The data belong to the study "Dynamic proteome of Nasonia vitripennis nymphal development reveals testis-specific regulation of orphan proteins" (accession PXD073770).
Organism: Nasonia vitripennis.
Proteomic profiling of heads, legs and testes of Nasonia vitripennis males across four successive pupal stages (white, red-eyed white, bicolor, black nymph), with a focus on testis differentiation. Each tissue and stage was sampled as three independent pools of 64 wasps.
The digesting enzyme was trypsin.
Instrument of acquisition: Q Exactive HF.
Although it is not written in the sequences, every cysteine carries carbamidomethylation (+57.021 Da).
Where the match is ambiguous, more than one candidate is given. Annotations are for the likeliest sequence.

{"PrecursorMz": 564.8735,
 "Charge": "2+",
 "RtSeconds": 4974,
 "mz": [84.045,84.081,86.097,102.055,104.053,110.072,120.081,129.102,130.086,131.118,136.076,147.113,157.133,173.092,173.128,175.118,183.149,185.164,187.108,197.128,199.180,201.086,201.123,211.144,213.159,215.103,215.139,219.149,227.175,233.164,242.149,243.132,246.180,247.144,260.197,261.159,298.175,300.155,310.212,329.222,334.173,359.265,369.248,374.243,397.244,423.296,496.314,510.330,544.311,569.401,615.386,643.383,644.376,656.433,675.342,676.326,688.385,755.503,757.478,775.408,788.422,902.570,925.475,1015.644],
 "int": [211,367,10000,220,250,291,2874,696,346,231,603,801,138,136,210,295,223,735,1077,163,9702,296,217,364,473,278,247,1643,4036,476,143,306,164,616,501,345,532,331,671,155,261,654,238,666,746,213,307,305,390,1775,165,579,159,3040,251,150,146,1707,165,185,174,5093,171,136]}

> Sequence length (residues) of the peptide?
The peptide is 10 residues long.

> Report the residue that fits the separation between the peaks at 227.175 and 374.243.
gap=147.068; residue=phenylalanine (F); residue mass=147.068

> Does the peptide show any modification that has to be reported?
The answer is no.

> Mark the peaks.
y1+ 147.113
y2+ 260.197
y3+ 359.265
y5+ 569.401
y6+ 656.433
y7+ 755.503
y8+ 902.570
y9+ 1015.644
b2+ 227.175
b3+ 374.243
y1-H2O+ 129.102
y1-NH3+ 130.086
y7-H2O++ 369.248
a2+ 199.180
internal PL-CO 183.149
internal LV-CO 185.164
internal VS 187.108
internal PL 211.144
internal LV 213.159
internal FV-CO 219.149
internal IF-CO 233.164
internal FV 247.144
internal IF 261.159
internal SPL 298.175
internal PLV 310.212
internal FVS 334.173
internal VSPL 397.244
internal PLVL 423.296
imm(K-NH3) 84.081
imm(L/I) 86.097
imm(F) 120.081

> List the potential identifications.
{"LIFVSPLVLK": 0.99}

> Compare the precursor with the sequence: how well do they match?
Against the calculated m/z of 564.8732, the error is +0.6 ppm.

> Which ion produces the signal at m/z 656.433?
That peak, m/z 656.433, is y6+: the last 6 residues (SPLVLK), charge 1+.

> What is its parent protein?
Luciferin 4-monooxygenase (100121299, A0A7M7TDI1), residues 123 to 132.